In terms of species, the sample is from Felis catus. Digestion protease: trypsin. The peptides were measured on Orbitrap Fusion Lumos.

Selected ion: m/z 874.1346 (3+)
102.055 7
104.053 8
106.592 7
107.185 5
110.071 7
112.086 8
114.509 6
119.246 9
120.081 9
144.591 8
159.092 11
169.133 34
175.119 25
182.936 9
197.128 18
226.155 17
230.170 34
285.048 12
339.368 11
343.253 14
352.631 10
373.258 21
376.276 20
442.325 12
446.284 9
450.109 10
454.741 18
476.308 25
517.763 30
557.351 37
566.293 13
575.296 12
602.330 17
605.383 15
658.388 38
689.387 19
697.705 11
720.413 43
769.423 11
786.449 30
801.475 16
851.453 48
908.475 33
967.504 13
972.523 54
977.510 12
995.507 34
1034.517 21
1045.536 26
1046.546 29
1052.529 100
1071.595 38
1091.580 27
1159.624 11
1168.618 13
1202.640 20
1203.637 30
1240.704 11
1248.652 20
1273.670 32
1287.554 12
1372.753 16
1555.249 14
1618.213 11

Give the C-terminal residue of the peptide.
The residue is arginine (R).

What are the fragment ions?
175.119 is y1; 373.258 is y3; 658.388 is y6; 786.449 is y7; 972.523 is y8; 1071.595 is y9; 1202.640 is y10; 1273.670 is y11; 1372.753 is y12; 343.253 is b1; 442.325 is b2; 557.351 is b3; 720.413 is b4; 851.453 is b5; 908.475 is b6; 995.507 is b7; 1052.529 is b8; 1248.652 is b10; 769.423 is y7-NH3; 1034.517 is b8-H2O; 169.133 is internal-PV-CO; 197.128 is internal-PV; 104.053 is immonium M; 112.086 is immonium R-NH3; 159.092 is immonium W; 230.170 is intact tag

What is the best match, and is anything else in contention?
{"(+229.16)-LVDYMGSGPVVAMVWQGLDVVR": "99%"}

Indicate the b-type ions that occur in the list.
b1, b2, b3, b4, b5, b6, b7, b8 and b10.

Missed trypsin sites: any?
It has none.

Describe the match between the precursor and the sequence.
The computed m/z is 874.1325; the error is therefore +2.4 ppm.

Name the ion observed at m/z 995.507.
The identity of the m/z 995.507 peak is b7: the first 7 residues (LVDYMGS), charge 1+.